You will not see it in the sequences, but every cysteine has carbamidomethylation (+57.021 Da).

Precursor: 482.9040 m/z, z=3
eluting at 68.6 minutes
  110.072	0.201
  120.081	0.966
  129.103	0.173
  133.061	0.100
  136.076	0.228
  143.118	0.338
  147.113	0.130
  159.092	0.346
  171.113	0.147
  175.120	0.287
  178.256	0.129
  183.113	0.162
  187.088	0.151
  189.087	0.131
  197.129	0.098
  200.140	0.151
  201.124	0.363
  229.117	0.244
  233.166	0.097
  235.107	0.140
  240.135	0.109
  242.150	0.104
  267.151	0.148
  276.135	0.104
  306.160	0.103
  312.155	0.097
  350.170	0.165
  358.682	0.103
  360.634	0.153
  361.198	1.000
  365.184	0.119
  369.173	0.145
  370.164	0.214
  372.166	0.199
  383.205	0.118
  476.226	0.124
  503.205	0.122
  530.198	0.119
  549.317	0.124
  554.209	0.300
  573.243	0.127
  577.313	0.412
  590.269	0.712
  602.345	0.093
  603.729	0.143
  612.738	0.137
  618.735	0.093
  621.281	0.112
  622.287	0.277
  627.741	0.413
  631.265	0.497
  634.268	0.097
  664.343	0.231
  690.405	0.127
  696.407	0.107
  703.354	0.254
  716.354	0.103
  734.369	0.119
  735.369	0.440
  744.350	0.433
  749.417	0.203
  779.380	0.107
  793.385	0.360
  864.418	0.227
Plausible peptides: {"AYHMQLLNDWR": "99%"}
PTMs: none
Mass error: +1.9 ppm
Explained intensity: 34%
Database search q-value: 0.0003
Ion assignments:
* 110.072 = imm H
* 136.076 = imm Y
* 159.092 = imm W
* 175.120 = y1
* 235.107 = b2
* 361.198 = y2
* 372.166 = b3
* 476.226 = y3
* 503.205 = b4
* 573.243 = y4-NH3
* 590.269 = y4
* 631.265 = b5
* 703.354 = y5
* 716.354 = a6
* 744.350 = b6

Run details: The sample was prepared from Moorella thermoacetica ATCC 39073. Proteins extracted with 1% SDS and 8 M urea, sonicated, trypsin digested, C18 spin column cleanup; EASY-nano-LC 1200 coupled to Orbitrap Fusion Lumos, DDA, label-free. Sample details: strain: ATCC 39073. Protease: trypsin. Acquired on Orbitrap Fusion Lumos with HCD.